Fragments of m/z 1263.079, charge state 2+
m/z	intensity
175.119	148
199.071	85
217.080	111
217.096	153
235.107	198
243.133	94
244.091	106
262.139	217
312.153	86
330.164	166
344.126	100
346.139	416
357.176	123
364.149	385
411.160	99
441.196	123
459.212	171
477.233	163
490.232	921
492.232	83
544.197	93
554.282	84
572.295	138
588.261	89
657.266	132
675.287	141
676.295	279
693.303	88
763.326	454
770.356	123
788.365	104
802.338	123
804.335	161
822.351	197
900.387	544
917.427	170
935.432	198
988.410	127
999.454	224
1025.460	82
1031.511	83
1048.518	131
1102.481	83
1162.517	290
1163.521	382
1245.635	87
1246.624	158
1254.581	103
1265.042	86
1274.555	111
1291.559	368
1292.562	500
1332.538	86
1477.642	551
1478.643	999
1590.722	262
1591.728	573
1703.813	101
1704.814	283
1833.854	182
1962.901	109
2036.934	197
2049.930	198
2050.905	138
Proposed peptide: FSELSEELLWEYVHSGEPMDK
How sure: almost certain, 99%
PTMs: none; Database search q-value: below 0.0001; Species: Homo sapiens; Measured neutral mass: 2524.143 Da; Stretches of unproven order: F1-S2, S5-E6, G16-E17, P18-M19, D20-K21
Fragment matches: int SE-H2O 199.071 | int SE 217.080 | b2-H2O 217.096 | b2 235.107 | int EL 243.133 | y2 262.139 | int SEL-H2O 312.153 | int SEL 330.164 | int PMD 344.126 | b3-H2O 346.139 | b3 364.149 | int HSGE 411.160 | b4 477.233 | y4 490.232 | y6 676.295 | b6 693.303 | y7 763.326 | b7-H2O 804.335 | b7 822.351 | y8 900.387 | b8-H2O 917.427 | b8 935.432 | y9 999.454 | b9 1048.518 | y10 1162.517 | y10 isotope 1163.521 | y11 1291.559 | y11 isotope 1292.562 | y12 1477.642 | y13 1590.722 | y14 1703.813

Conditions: Species listed for the study: Homo sapiens and Mus musculus. Cleaved with trypsin. The measurements were made on Q Exactive.